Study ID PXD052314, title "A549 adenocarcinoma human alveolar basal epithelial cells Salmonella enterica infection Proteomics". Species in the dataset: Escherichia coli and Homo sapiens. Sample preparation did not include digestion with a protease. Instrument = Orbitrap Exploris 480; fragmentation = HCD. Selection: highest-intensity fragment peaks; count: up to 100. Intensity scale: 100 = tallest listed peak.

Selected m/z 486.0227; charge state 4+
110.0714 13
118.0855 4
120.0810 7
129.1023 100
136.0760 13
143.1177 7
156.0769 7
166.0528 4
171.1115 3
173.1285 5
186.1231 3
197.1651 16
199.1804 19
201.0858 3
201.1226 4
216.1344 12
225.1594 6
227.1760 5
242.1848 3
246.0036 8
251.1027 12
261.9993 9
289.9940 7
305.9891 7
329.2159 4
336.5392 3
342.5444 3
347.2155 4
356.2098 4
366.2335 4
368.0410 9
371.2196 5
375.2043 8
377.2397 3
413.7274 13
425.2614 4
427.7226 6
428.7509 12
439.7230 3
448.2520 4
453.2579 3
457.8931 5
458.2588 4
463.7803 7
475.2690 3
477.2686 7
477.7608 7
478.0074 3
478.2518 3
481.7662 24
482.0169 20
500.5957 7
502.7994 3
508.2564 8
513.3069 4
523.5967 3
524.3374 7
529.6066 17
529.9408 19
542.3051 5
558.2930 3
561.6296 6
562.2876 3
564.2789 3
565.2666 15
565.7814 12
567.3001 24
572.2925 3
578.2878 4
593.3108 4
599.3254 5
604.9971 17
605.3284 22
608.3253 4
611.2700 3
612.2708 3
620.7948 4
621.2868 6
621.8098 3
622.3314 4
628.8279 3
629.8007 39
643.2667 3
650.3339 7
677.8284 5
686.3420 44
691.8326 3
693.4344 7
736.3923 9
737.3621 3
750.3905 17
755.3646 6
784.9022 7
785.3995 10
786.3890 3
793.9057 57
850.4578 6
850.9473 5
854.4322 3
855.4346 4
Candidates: {"KIISKIENHEGVRRFD": "99%"}
Modified residues: none
Chemical formula: C85H141N27O25
Share of listed intensity explained: 46%
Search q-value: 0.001
Taxon: Homo sapiens
Observed mass: 1940.062 Da
Residues the ladder does not order: E7-N8, G11-V12, R13-D16
Fragment annotation: H immonium 110.0714, F immonium 120.0810, b2-NH3 225.1594, b2 242.1848, internal-ISK 329.2159, y6(2+) 375.2043, y7(2+) 439.7230, y11(3+) 457.8931, internal-SKIE 458.2588, b8(2+) 463.7803, precursor-NH3(4+) 481.7662, precursor-NH3(4+) M+1 482.0169, y12(3+) 500.5957, y8(2+) 508.2564, y13(3+) 529.6066, y13(3+) M+1 529.9408, y14(3+) 567.3001, y4 593.3108, y15(3+) 604.9971, y15(3+) M+1 605.3284, y10-H2O(2+) 620.7948, y10-NH3(2+) 621.2868, y10(2+) 629.8007, y11-NH3(2+) 677.8284, y11(2+) 686.3420, y12(2+) 750.3905, y13-H2O(2+) 784.9022, y13-NH3(2+) 785.3995, y13(2+) 793.9057, y14(2+) 850.4578